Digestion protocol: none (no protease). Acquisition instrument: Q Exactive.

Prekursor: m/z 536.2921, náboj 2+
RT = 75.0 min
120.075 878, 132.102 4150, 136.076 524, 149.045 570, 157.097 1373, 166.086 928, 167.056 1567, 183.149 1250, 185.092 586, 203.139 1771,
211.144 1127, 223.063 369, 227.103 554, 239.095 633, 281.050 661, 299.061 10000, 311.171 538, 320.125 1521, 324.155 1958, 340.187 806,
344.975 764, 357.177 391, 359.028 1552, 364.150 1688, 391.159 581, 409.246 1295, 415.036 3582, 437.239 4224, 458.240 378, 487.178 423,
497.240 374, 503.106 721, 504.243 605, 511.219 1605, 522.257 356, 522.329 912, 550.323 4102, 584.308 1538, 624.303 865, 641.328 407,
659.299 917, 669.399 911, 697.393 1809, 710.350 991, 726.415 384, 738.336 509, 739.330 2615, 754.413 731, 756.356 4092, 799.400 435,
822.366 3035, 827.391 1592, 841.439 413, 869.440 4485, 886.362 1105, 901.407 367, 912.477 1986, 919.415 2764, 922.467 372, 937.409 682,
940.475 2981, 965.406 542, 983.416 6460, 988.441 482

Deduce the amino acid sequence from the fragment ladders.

The precursor m/z of 536.2921 at charge 2+ translates to a neutral mass of 1070.570 Da.

y ions read from the C-terminal end; the starting point is water plus a proton (19.018):
y1 132.102: +113.084 = L/I
y2 203.139: +71.037 = A
y? 522.257: +319.118 = a gap, left open
Remaining mass between the last y ion and MH+: 549.32 = a gap, left open

With a proton (1.007) as the starting point, the b ladder from the N-terminus reads:
b2 211.144: +210.137 = maybe L/I + P; order not shown
b4 437.239: +226.095 = maybe E + P; order not shown
b5 550.323: +113.084 = L/I
b6 697.393: +147.070 = F
b7 754.413: +57.020 = G
b8 869.440: +115.027 = D
b9 940.475: +71.035 = A
Remaining mass between the last b ion and MH+ - H2O: 113.09 = L/I

That gives [gap 210.137][gap 226.095]LFGDAL; these steps do not settle the rest. Each L may be isoleucine.

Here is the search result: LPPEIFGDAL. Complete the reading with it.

210.137 = LP (calculated 210.137)
226.095 = PE (calculated 226.095)
Total: 1070.565 Da calculated, 1070.570 Da from the precursor.

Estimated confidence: near certain
Labelled peaks: 132.102 (y1), 203.139 (y2), 522.257 (y5), 211.144 (b2), 437.239 (b4), 550.323 (b5), 697.393 (b6), 754.413 (b7), 869.440 (b8), 940.475 (b9), 357.177 (y4-H2O), 504.243 (y5-H2O), 922.467 (b9-H2O), 183.149 (a2), 409.246 (a4), 522.329 (a5), 669.399 (a6), 726.415 (a7), 912.477 (a9), 320.125 (FGD internal), 324.155 (PPE internal), 340.187 (PEI internal), 391.159 (FGDA internal), 584.308 (PPEIF internal), 641.328 (PPEIFG internal), 659.299 (PEIFGD internal)